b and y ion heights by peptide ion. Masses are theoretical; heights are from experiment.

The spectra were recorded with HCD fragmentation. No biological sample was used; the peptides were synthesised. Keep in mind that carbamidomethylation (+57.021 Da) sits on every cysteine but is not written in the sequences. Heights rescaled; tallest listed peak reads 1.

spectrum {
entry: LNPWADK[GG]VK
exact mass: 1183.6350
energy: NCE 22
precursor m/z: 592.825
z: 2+
      m/z Intensity       Ion
   147.11      0.01        y1
   228.13      0.15        b2
   479.26      1.00     y7^2+
   536.28      0.05     y8^2+
   603.35      0.02        y4
   674.38      0.05        y5
   860.46      0.03        y6
   957.52      0.33        y7
}

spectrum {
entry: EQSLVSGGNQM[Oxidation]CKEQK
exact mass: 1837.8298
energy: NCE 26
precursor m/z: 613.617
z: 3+
      m/z Intensity       Ion
   147.11      0.01        y1
   258.11      0.07        b2
   275.17      0.02        y2
   345.14      0.02        b3
   458.22      0.01        b4
   569.75      0.03     y9^2+
   598.26      0.17    y10^2+
   641.78      1.00    y11^2+
   691.31      0.64    y12^2+
   747.86      0.14    y13^2+
   791.37      0.48    y14^2+
}

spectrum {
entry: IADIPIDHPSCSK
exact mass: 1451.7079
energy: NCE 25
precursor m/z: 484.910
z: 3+
      m/z Intensity       Ion
   147.11      0.01        y1
   185.13      0.12        b2
   234.14      0.03        y2
   300.16      0.12        b3
   358.16      0.01     y6^2+
   415.68      0.01     y7^2+
   472.22      0.01     y8^2+
   520.75      1.00     y9^2+
   577.29      0.19    y10^2+
   578.26      0.08        y5
   634.80      0.29    y11^2+
   670.32      0.36    y12^2+
   715.32      0.03        y6
   830.35      0.05        y7
   943.43      0.02        y8
  1040.48      0.12        y9
}

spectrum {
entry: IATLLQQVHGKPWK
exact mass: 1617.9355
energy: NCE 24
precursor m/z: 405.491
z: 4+
      m/z Intensity       Ion
   147.11      0.05        y1
   185.13      0.20        b2
   286.18      0.12        b3
   333.19      0.04        y2
   369.87      0.01     y9^3+
   376.71      0.10     y6^2+
   399.26      0.10        b4
   407.57      0.07    y10^3+
   426.25      0.09     y7^2+
   430.24      0.12        y3
   445.26      0.05    y11^3+
   478.95      0.05    y12^3+
   490.28      0.18     y8^2+
   491.62      0.01    b13^3+
   502.62      0.02    y13^3+
   512.34      0.03        b5
   554.31      0.35     y9^2+
   558.34      0.02        y4
   610.85      1.00    y10^2+
   615.36      0.09        y5
   667.39      0.38    y11^2+
   717.91      0.05    y12^2+
   752.42      0.10        y6
   753.43      0.03    y13^2+
   851.49      0.03        y7
   979.55      0.04        y8
}

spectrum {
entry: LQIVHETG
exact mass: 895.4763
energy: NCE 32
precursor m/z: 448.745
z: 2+
      m/z Intensity       Ion
   177.09      0.12        y2
   242.15      0.75        b2
   355.23      0.07        b3
   443.19      1.00        y4
   542.26      0.29        y5
   655.34      0.44        y6
   720.40      0.03        b6
   783.40      0.13        y7
}

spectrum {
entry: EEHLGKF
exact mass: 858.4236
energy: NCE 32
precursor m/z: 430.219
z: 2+
      m/z Intensity       Ion
   166.09      1.00        y1
   259.09      0.05        b2
   294.18      0.19        y2
   301.18      0.44     y5^2+
   347.68      0.14     b6^2+
   351.20      0.34        y3
   365.70      0.06     y6^2+
   396.15      0.46        b3
   464.29      0.25        y4
   509.24      0.12        b4
   566.26      0.34        b5
   601.35      0.27        y5
   694.35      0.28        b6
   730.39      0.03        y6
}

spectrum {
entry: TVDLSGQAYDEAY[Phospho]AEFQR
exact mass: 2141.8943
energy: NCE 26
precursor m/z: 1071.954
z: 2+
      m/z Intensity       Ion
   175.12      0.16        y1
   201.12      0.18        b2
   303.18      0.08        y2
   316.15      0.65        b3
   429.23      0.10        b4
   450.25      0.32        y3
   516.27      0.17        b5
   579.29      0.23        y4
   650.33      0.52        y5
   701.35      0.09        b7
   772.38      0.29        b8
   814.32      0.09    y13^2+
   857.84      0.11    y14^2+
   893.36      0.39        y6
   914.38      0.13    y15^2+
   935.45      0.16        b9
   964.39      0.39        y7
   971.90      0.23    y16^2+
  1050.47      0.07       b10
  1093.44      0.28        y8
  1208.46      0.88        y9
  1371.53      1.00       y10
  1442.56      0.75       y11
  1493.58      0.07       b13
  1627.64      0.37       y13
  1714.67      0.25       y14
}

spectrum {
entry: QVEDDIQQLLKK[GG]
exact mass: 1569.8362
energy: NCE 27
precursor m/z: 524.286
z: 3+
      m/z Intensity       Ion
   195.13      0.01     y2^2+
   228.13      0.18        b2
   251.67      0.03     y3^2+
   261.16      0.34        y1
   308.21      0.07     y4^2+
   357.18      0.08        b3
   372.24      0.08     y5^2+
   389.25      0.48        y2
   436.27      0.21     y6^2+
   472.20      0.10        b4
   492.81      0.09     y7^2+
   502.33      1.00        y3
   550.33      0.09     y8^2+
   587.23      0.80        b5
   607.84      0.21     y9^2+
   615.42      0.74        y4
   655.85      0.03    b11^2+
   672.36      0.24    y10^2+
   700.31      0.38        b6
   721.90      0.03    y11^2+
   743.48      0.68        y5
   828.37      0.10        b7
   871.54      0.15        y6
   956.43      0.09        b8
   984.62      0.01        y7
  1069.52      0.01        b9
}

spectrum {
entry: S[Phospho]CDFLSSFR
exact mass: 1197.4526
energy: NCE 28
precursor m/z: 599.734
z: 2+
      m/z Intensity       Ion
   175.12      0.09        y1
   322.19      0.06        y2
   328.04      0.05        b2
   409.22      0.18        y3
   443.06      0.10        b3
   496.25      0.95        y4
   516.23      0.02     y8^2+
   590.13      0.05        b4
   609.34      0.64        y5
   756.40      1.00        y6
   871.43      0.41        y7
  1031.46      0.05        y8
}

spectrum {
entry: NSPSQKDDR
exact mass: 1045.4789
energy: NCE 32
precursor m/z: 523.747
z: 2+
      m/z Intensity       Ion
   175.12      0.15        y1
   202.08      0.16        b2
   290.15      0.38        y2
   299.14      0.01        b3
   374.68      0.08     y6^2+
   405.17      0.05        y3
   423.21      1.00     y7^2+
   466.73      0.28     y8^2+
   533.27      0.08        y4
   661.33      0.08        y5
   748.36      0.15        y6
   757.35      0.07        b7
   845.41      0.56        y7
   872.37      0.02        b8
   932.44      0.02        y8
}

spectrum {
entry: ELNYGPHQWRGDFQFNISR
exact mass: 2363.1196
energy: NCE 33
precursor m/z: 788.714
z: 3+
      m/z Intensity       Ion
   175.12      0.15        y1
   243.13      0.20        b2
   262.15      0.06        y2
   357.18      0.16        b3
   489.28      0.04        y4
   620.32      0.10    y10^2+
   636.35      0.08        y5
   713.35      0.24    y11^2+
   764.40      0.04        y6
   777.38      0.37    y12^2+
   845.91      0.17    y13^2+
   894.44      0.52    y14^2+
   911.47      0.25        y7
   922.95      1.00    y15^2+
  1004.48      0.45    y16^2+
  1061.50      0.42    y17^2+
  1083.52      0.11        y9
}